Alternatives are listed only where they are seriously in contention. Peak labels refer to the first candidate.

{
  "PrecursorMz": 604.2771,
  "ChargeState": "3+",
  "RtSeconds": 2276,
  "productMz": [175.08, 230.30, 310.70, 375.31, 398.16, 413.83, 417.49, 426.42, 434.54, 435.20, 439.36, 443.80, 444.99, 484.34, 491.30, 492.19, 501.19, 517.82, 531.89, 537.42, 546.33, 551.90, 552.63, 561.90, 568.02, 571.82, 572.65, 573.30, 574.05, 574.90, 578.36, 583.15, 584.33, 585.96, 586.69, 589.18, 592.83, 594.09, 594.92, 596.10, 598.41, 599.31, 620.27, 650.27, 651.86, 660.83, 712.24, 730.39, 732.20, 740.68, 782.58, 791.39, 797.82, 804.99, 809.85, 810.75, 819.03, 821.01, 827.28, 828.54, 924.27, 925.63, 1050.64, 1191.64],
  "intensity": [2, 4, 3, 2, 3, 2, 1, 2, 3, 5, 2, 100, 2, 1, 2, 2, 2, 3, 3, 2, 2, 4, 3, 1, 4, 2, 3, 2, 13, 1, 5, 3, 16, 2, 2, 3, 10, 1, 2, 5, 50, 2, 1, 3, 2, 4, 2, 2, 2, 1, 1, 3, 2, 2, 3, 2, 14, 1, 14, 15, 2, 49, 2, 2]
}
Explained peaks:
* 310.70 = y4++
* 443.80 = y6++
* 491.30 = y3
* 501.19 = y7++
* 531.89 = b7++
* 537.42 = b3
* 598.41 = prec-H2O+++
* 650.27 = b4
* 660.83 = b9++
* 809.85 = b11-H2O++
* 819.03 = b11++
* 925.63 = b6
* 1191.64 = b8
What it could be:
* [TMT6plex]-SYGIC[Carbamidomethyl]DHEEC[Carbamidomethyl]RR - confident, 99%
PTMs: a TMT 6/10/11-plex tag on the N-terminus, carbamidomethylation on C5 and carbamidomethylation on C10
Theoretical neutral mass: 1809.8089 Da
Bond coverage: 8 of 11
Protein's organism: Paratrimastix pyriformis
Cleavage: one end was not made by the enzyme
Residues the ladder does not order: S1-G3, C10-R11

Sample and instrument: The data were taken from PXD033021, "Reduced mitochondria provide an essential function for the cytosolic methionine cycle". The sample was taken from Paratrimastix pyriformis. The study maps the subcellular proteome of the free-living anaerobic flagellate Paratrimastix pyriformis, which has reduced mitochondria, using LOPIT. Differential centrifugation fractions were TMT-labelled, pooled into one multiplex and split into high-pH reversed-phase fractions, to assign proteins to organelles including those of one-carbon folate metabolism. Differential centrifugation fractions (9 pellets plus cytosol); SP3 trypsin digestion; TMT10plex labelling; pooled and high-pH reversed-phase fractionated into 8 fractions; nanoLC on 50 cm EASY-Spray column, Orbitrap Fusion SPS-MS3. Sample conditions: material: cells; tmt channels: differential centrifugation subcellular fractions (LOPIT). The proteins underwent trypsin digestion. Instrument: Orbitrap Fusion; fragmentation: CID. The fragment scans are low resolution (about ±0.5 m/z).